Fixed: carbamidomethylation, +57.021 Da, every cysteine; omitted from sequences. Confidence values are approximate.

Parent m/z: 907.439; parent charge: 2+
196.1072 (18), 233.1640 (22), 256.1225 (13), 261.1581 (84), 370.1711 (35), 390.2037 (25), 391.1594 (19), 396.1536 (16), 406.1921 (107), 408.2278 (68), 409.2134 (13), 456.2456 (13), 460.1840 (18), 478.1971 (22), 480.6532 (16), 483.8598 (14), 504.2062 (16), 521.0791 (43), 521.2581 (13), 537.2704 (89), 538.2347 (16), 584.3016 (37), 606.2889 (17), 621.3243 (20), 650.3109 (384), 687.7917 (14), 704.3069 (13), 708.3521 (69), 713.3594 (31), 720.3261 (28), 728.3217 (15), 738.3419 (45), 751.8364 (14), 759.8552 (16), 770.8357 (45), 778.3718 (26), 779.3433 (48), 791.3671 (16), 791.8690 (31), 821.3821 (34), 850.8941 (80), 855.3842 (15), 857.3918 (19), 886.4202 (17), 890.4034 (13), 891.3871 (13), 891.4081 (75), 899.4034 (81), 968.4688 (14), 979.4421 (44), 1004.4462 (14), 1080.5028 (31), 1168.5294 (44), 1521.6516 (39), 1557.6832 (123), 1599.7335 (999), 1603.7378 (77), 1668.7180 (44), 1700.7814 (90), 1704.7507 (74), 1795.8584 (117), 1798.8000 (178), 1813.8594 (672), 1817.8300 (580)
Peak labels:
  621.32 y5
  708.35 y6
  855.38 y7
  968.47 y8
  751.84 y13^2
  1599.73 y14
  1700.78 y15
  850.89 y15^2
  456.25 b5
  584.30 b6
  406.19 y3-NH3
  791.37 y14-H2O^2
  791.87 y14-NH3^2
  713.36 b7-H2O
  1813.86 parent
  370.17 internal-PSGQ
  391.16 internal-QFD
Shortlist:
* ITPSGQFDLM(ox)SPTFEK, probability 99%
Modified residues: oxidation on M10; Molecular formula: C81H124N18O27S; Monoisotopic mass: 1812.8604 Da; Matched intensity: 45%; Bond coverage: 9 of 15; Source protein: ER membrane protein complex subunit 1 (EMC1, P25574); Position in protein: 712-727; Species: Saccharomyces cerevisiae; Observed mass: 1812.863 Da; Order not shown by the fragments: S4-G5, F7-D8, P12-K16

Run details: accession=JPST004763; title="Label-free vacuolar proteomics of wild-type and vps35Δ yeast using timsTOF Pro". The specimen is from Saccharomyces cerevisiae. Sample details: strain: BY4741; material: isolated vacuoles; genotype: wild type; time: stationary phase. Cleaved with trypsin. Data were collected on timsTOF Pro.